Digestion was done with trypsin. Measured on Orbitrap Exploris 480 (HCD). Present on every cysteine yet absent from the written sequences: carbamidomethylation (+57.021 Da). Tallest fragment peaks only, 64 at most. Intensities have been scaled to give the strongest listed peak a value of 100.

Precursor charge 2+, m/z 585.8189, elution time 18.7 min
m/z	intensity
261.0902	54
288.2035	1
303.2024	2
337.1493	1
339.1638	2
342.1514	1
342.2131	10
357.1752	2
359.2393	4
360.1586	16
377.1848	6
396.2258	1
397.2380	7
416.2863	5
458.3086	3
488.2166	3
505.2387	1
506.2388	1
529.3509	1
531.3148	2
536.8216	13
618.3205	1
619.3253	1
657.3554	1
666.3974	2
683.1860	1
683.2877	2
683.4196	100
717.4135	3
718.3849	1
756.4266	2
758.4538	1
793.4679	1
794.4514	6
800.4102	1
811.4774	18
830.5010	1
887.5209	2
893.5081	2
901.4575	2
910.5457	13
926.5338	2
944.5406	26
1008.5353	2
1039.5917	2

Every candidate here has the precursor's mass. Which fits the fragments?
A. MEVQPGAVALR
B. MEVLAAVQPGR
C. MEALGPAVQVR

MEVQPGAVALR, listed as A.

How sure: confident, 99%
Peak assignments: y2 = 288.20 | y3 = 359.24 | y4 = 458.31 | y5 = 529.35 | y7 = 683.42 | y7(2+) = 342.21 | y8 = 811.48 | y9 = 910.55 | y10 = 1039.59 | b2 = 261.09 | b3 = 360.16 | b4 = 488.22 | y7-NH3 = 666.40 | y8-NH3 = 794.45 | b3-H2O = 342.15 | int EVQ-H2O = 339.16 | int EVQ = 357.18 | int PGAVA = 396.23
Likely co-fragmented peptide: VKGGLSVDIGVK [z=2] - y3 = 303.20 | y4 = 416.29 | y5 = 531.31 | y7 = 717.41 | b8 = 756.43 | y8 = 830.50 | y9 = 887.52 | b10 = 926.53 | y10 = 944.54